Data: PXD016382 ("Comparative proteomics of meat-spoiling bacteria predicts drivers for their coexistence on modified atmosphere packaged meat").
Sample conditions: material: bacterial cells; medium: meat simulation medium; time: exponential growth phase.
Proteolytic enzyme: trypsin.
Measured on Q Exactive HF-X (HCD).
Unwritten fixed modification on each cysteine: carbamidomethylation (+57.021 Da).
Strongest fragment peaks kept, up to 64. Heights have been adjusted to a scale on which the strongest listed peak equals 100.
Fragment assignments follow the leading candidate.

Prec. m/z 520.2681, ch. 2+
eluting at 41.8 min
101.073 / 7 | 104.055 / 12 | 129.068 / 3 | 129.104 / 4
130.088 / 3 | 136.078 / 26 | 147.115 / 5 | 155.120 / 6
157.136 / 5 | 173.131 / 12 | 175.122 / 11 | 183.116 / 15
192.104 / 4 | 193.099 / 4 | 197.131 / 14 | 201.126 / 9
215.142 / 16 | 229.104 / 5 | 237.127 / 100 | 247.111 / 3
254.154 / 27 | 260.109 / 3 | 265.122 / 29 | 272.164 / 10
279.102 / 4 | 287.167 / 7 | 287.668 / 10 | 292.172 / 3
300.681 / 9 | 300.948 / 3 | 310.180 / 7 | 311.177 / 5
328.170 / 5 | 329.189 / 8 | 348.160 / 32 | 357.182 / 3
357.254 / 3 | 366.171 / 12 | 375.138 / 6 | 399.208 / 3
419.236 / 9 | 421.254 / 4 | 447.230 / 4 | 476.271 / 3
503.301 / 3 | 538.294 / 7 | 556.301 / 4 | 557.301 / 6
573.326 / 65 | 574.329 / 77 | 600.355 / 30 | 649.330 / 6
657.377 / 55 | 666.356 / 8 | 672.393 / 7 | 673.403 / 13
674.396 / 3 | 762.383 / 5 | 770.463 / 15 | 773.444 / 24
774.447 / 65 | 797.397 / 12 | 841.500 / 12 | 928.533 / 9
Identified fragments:
  136.078 imm Y
  215.142 a2
  797.397 y6
  104.055 imm M
  666.356 y5
  310.180 y2
  538.294 y4
  101.073 imm Q
  649.330 y5-NH3
  147.115 y1
  447.230 y7-NH3^2+
  129.104 y1-H2O
  130.088 y1-NH3
Top hit: EIMQDIYK [90%]
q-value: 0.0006
Protein match: Glutamate dehydrogenase (gdhA, A0A1D2LUZ6)
Residues the ladder does not order: E1-I2, D5-I6
Another precursor seems to contribute: TYTVPMVAR [z=2] - y1 175.122, b2 265.122, b3 366.171, y4 476.271, y5 573.326, y6 672.393, y7 773.444